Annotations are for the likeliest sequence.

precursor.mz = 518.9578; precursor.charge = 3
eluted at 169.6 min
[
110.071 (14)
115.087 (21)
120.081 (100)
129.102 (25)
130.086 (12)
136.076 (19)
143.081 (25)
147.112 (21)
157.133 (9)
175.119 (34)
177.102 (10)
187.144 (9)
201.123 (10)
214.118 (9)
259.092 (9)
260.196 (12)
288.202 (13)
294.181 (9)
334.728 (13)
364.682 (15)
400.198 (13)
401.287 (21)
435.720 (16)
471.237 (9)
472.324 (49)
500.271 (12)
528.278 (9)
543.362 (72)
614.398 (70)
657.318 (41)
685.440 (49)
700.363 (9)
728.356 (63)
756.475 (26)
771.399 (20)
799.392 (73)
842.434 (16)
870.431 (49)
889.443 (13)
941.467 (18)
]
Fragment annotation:
ion	m/z
y1	175.119
y2	288.202
y3	401.287
y4	472.324
y5	543.362
y6	614.398
y7	685.440
y8	756.475
b4	528.278
b5	657.318
b6	728.356
b6 2+	364.682
b7	799.392
b7 2+	400.198
b8	870.431
b8 2+	435.720
b9	941.467
b9 2+	471.237
a6	700.363
a7	771.399
a8	842.434
int AA-CO	115.087
int AA	143.081
int AAA	214.118
int EE	259.092
What it could be:
1. RLEEEAAAAAAALLR, 99%
Mods: none | Formula: C66H115N21O22 | Matched intensity: 72% | Bonds covered: 11 of 14 | Protein's organism: Danio rerio | Neutral mass: 1553.852 Da | Order taken from the database: R1-E4

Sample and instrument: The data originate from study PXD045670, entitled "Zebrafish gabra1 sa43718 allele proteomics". The biological material was derived from Danio rerio. The sample: material: whole brain homogenate. The peptides result from digestion with trypsin. Measurements were performed with Q Exactive as the instrument.